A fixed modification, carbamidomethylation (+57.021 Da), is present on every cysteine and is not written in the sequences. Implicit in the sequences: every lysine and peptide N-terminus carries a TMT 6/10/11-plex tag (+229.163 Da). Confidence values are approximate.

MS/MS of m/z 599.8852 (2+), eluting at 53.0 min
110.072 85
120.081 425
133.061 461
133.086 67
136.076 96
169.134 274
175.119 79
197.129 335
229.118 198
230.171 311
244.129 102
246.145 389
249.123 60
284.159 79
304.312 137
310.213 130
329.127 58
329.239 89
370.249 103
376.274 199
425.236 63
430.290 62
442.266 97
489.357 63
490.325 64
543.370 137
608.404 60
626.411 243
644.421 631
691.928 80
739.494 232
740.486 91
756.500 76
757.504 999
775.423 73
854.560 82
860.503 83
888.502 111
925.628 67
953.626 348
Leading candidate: VTLTLPVLN
Certainty: almost certain
Molecular formula: C53[13C]4H100N11[15N]O15 | Precursor mass error: +1.9 ppm | Explained intensity: 70% | Cleavages seen: 8 of 8 | Observed mass: 1197.756 Da | Specificity: one end was not made by the enzyme
Ions assigned:
110.072 85 ?
120.081 425 ?
133.061 461 y1
133.086 67 ?
136.076 96 ?
169.134 274 internal PV-CO
175.119 79 ?
197.129 335 internal PV
229.118 198 y2-NH3
230.171 311 cleaved tag
244.129 102 ?
246.145 389 y2
249.123 60 ?
284.159 79 ?
304.312 137 ?
310.213 130 internal LPV
329.127 58 ?
329.239 89 b1
370.249 103 ?
376.274 199 ?
425.236 63 y4-NH3
430.290 62 b2
442.266 97 y4
489.357 63 ?
490.325 64 ?
543.370 137 b3
608.404 60 ?
626.411 243 b4-H2O
644.421 631 b4
691.928 80 ?
739.494 232 b5-H2O
740.486 91 ?
756.500 76 ?
757.504 999 b5
775.423 73 ?
854.560 82 b6
860.503 83 ?
888.502 111 ?
925.628 67 a7
953.626 348 b7

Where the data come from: The sample was obtained from Rattus norvegicus. Experimental condition: material: adenohypophysis; multiplexed conditions: negative control and GnRH (gonadorelin) treated. Digested with trypsin. Instrument: Q Exactive HF (fragmentation by HCD).